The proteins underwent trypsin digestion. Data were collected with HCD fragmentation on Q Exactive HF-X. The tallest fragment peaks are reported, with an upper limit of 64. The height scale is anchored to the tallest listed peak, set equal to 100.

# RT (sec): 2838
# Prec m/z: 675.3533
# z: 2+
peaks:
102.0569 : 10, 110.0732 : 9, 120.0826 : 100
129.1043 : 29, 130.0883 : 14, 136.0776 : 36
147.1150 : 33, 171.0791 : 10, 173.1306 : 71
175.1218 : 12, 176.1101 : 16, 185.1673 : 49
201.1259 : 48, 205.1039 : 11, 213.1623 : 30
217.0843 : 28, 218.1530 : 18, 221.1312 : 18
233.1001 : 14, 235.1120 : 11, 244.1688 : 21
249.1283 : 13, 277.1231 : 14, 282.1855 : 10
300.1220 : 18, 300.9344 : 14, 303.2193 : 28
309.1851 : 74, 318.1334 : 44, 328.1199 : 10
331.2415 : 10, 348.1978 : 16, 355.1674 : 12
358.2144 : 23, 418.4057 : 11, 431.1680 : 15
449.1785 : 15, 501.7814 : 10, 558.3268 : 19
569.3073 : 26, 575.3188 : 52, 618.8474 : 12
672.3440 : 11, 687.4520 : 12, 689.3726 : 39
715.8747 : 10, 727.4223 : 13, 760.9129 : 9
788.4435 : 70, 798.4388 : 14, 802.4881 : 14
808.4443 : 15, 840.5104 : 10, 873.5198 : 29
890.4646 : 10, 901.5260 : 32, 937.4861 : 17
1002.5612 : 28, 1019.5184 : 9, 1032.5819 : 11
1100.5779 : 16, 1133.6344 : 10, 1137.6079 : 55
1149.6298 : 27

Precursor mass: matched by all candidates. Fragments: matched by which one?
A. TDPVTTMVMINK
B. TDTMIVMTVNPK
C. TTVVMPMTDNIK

Pick B, TDTMIVMTVNPK. Number of matched b and y ions: 3 for A, 10 for B and 1 for C.

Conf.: confident, 99%
Peak annotations:
147.1150 y1
244.1688 y2
358.2144 y3
558.3268 y5
689.3726 y6
788.4435 y7
901.5260 y8
1032.5819 y9
1133.6344 y10
217.0843 b2
318.1334 b3
449.1785 b4
129.1043 y1-H2O
130.0883 y1-NH3
672.3440 y6-NH3
300.1220 b3-H2O
431.1680 b4-H2O